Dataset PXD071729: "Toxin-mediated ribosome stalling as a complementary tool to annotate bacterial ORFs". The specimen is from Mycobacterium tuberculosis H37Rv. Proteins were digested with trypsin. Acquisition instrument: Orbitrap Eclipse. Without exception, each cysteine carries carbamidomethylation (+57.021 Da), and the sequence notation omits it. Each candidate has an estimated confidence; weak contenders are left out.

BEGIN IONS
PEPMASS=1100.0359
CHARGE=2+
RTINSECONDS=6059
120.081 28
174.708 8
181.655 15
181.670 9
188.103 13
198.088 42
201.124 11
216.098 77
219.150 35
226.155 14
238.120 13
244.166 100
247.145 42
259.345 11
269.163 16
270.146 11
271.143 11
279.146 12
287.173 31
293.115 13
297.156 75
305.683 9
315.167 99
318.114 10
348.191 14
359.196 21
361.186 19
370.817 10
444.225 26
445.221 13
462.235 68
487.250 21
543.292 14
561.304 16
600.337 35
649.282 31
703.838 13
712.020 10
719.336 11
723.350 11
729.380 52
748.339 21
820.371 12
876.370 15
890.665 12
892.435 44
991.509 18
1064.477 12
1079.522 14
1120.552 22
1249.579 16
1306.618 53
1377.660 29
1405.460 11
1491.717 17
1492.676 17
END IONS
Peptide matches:
- NTVFVFNAGEEVYELQDPK - 99%
Modifications: none; Explained intensity: 77%; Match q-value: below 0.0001; Protein match: Conserved protein (Rv2114, O33249); Species: Mycobacterium tuberculosis; Residues the ladder does not order: N1-T2, P18-K19
Explained peaks: 244.166 y2 | 315.167 b3 | 216.098 b2 | 297.156 b3-H2O | 462.235 b4 | 1306.618 y11 | 729.380 y6 | 892.435 y7 | 247.145 internal-VF | 198.088 b2-H2O | 219.150 internal-VF-CO | 600.337 y5 | 287.173 a3 | 1377.660 y12 | 120.081 imm(F) | 444.225 b4-H2O | 1120.552 y9 | 359.196 y3 | 487.250 y4 | 361.186 internal-VFN | 991.509 y8 | 1491.717 y13 | 1249.579 y10 | 561.304 b5 | 348.191 internal-TVF | 1079.522 b10 | 226.155 y2-H2O | 543.292 b5-H2O | 293.115 internal-YE | 188.103 a2 | 201.124 internal-TV